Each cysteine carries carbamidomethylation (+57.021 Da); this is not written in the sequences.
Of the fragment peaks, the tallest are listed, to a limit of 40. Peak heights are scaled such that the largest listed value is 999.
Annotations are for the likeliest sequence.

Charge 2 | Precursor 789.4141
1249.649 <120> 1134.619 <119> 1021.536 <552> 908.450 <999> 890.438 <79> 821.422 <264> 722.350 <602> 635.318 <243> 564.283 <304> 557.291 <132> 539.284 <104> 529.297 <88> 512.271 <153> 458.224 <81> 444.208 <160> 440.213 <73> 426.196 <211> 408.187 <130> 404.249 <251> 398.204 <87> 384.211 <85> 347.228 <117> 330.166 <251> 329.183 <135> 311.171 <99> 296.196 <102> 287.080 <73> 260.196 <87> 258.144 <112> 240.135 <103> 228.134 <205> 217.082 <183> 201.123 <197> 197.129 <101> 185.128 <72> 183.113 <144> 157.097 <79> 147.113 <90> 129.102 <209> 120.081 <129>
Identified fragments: nothing assigned
Candidates: no confident match

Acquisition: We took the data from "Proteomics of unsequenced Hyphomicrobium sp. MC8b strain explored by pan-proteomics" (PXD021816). The sample derives from Hyphomicrobium sp. MC8b. Conditions of this sample: strain: MC8b; material: cells; medium: mineral minimal medium; time: exponential phase; genome: PRJEB40967. Proteins were cut into peptides with trypsin. Instrument = Q Exactive HF.